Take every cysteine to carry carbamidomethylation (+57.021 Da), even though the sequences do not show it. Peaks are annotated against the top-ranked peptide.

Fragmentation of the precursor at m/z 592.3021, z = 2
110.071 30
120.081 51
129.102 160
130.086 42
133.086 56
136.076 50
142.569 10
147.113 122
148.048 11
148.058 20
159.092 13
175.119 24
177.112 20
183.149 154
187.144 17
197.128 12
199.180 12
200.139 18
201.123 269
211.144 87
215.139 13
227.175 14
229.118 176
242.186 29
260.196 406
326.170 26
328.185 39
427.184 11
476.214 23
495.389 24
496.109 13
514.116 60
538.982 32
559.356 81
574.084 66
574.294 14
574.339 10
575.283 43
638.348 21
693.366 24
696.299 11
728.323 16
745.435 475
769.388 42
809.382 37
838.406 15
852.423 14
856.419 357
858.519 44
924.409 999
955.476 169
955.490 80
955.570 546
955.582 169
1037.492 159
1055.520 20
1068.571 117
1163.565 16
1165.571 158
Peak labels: 129.102 [y1-H2O], 130.086 [y1-NH3], 147.113 [y1], 201.123 [a2], 229.118 [b2], 242.186 [y2-H2O], 260.196 [y2], 328.185 [b3], 638.348 [y5], 769.388 [y6], 838.406 [y7-H2O], 856.419 [y7], 924.409 [b8], 955.490 [y8], 1037.492 [b9], 1068.571 [y9]
Ranking:
- DLVSMIQDLK with a sodium ion in place of a proton (+21.982 Da) (unlocalised) (highly likely, 90%)
Measured neutral mass: 1182.590 Da

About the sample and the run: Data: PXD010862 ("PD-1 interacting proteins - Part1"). Taxonomy: Mus musculus. The sample: material: CD4+ effector T cells; extract: Strep-Tactin affinity purification of PD-1 complexes. The digest was prepared with trypsin. MS instrument: Orbitrap Fusion Lumos. Fragment m/z values are singly charged equivalents where a charge could be assigned, and as recorded otherwise.